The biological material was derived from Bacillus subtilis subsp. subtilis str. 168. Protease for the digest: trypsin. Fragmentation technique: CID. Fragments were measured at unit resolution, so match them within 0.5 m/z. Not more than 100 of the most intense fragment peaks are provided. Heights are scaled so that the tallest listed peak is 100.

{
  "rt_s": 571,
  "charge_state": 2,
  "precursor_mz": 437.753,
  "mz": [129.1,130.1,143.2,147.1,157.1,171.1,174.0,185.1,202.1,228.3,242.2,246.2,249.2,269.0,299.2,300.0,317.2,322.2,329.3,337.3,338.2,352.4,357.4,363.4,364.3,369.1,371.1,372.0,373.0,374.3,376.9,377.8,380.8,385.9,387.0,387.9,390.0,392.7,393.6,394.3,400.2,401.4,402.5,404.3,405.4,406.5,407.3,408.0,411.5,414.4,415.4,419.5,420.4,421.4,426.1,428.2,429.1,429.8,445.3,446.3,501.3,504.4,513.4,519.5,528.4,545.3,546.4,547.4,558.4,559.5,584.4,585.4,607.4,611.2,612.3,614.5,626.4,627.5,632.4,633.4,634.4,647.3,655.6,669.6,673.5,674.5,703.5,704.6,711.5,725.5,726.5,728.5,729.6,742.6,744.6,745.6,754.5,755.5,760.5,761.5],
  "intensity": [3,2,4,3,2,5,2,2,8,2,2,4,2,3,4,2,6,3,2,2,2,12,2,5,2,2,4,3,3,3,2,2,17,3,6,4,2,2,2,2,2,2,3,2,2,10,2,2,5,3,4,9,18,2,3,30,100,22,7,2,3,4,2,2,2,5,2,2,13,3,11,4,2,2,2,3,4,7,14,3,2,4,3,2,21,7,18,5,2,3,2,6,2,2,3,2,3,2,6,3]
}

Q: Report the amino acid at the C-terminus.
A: K, lysine.

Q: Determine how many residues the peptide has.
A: It has 8 residues.

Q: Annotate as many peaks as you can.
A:
m/z 429.1: p-H2O++
m/z 673.5: y6
m/z 380.8: y7++
m/z 558.4: y5
m/z 202.1: b2
m/z 674.5: y6 13C
m/z 445.3: y4
m/z 760.5: y7
m/z 728.5: b7
m/z 317.2: b3
m/z 246.2: y2
m/z 299.2: b3-H2O
m/z 374.3: y3
m/z 129.1: y1-H2O
m/z 761.5: y7 13C
m/z 559.5: y5 13C
m/z 147.1: y1
m/z 501.3: b5
m/z 729.6: b7 13C
m/z 174.0: a2
m/z 446.3: y4 13C

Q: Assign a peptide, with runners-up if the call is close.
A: NSDLAKVK (confident, 99%)

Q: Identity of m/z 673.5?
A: The ion y6 gives the peak at m/z 673.5; it corresponds to the last 6 residues (DLAKVK), charge 1+.

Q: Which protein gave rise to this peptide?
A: Phage shock protein A homolog (ydjF, P54617), residues 37 to 44.